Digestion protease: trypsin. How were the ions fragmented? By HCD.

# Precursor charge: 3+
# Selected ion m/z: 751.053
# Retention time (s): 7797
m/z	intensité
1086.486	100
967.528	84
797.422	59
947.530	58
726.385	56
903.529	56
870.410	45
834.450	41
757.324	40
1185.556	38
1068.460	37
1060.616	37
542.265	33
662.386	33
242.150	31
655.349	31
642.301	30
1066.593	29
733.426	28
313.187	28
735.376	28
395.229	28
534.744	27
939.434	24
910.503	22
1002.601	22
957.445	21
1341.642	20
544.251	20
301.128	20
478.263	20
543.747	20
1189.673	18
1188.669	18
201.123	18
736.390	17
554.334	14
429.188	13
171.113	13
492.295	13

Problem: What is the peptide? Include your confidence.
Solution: YHQNVDLSEVVGLAALM(ox)TFK
Confidence: almost certain

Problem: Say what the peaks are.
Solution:
m/z 171.113: int. GL
m/z 201.123: int. LS
m/z 301.128: b2
m/z 395.229: y3
m/z 429.188: b3
m/z 478.263: y4-CH4SO
m/z 534.744: b9-H2O^2+
m/z 542.265: y4
m/z 543.747: b9^2+
m/z 544.251: b9^2+ 13C
m/z 642.301: b5
m/z 655.349: y5
m/z 662.386: y6-CH4SO
m/z 726.385: y6
m/z 733.426: y7-CH4SO
m/z 757.324: b6
m/z 797.422: y7
m/z 870.410: b7
m/z 903.529: y9-CH4SO
m/z 910.503: y8
m/z 939.434: b8-H2O
m/z 957.445: b8
m/z 967.528: y9
m/z 1002.601: y10-CH4SO
m/z 1066.593: y10
m/z 1086.486: b9
m/z 1185.556: b10
m/z 1341.642: b12
Another precursor seems to contribute: AGIAQILVNEGFIR, 2+, precursor 750.93. Ions: b3 242.150, b4 313.187, y4 492.295, y6 735.376, y7 834.450, y8 947.530, y9 1060.616, y10 1188.669